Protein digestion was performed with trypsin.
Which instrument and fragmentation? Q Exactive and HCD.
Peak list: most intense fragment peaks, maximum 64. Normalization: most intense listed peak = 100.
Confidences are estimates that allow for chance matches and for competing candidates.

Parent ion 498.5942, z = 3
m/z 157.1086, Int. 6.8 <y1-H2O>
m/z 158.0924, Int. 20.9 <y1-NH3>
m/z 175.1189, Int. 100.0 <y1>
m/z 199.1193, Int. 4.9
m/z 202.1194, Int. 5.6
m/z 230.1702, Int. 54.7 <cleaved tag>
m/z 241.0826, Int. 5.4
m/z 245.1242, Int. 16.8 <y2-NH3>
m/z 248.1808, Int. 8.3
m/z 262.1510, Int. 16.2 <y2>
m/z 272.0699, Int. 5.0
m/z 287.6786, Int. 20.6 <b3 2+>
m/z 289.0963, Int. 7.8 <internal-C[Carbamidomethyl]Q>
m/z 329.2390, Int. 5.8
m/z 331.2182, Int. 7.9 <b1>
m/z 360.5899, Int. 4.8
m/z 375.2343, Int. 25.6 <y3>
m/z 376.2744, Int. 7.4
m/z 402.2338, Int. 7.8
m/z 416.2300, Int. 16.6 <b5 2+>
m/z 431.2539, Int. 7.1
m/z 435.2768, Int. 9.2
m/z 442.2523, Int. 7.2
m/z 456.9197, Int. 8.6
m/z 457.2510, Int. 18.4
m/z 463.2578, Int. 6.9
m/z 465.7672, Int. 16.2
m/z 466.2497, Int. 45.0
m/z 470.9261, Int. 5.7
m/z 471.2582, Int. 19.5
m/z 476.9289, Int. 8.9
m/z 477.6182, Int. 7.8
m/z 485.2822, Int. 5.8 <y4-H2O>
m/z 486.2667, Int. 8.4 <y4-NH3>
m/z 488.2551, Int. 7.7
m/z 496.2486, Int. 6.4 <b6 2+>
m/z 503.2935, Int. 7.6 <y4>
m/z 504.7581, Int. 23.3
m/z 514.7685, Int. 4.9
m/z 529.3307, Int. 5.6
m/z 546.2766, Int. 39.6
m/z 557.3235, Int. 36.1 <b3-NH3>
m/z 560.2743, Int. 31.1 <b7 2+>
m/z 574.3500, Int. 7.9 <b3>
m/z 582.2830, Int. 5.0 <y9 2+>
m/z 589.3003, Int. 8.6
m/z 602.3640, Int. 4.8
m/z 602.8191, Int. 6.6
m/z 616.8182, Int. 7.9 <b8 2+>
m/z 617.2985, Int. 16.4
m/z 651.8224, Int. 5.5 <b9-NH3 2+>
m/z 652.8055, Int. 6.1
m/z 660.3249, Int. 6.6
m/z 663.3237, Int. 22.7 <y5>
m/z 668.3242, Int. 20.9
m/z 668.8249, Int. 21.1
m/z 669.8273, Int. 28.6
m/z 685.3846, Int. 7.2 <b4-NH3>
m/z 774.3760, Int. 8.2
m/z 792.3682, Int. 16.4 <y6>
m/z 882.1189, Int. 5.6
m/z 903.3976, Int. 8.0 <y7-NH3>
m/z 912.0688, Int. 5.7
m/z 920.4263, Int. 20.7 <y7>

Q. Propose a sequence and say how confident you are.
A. [TMT6plex]-TSRQEC[Carbamidomethyl]QLSR
Est. probability: 99%

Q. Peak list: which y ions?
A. y1, y2, y3, y4, y5, y6, y7 and y9.

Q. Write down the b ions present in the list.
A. b1, b3, b5, b6, b7 and b8.

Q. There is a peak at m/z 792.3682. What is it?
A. The peak at m/z 792.3682 is the ion y6, which here means the last 6 residues (ECQLSR), charge 1+.

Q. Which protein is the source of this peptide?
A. KN motif and ankyrin repeat domain-containing protein 2 (KANK2, Q63ZY3), residues 557 to 566.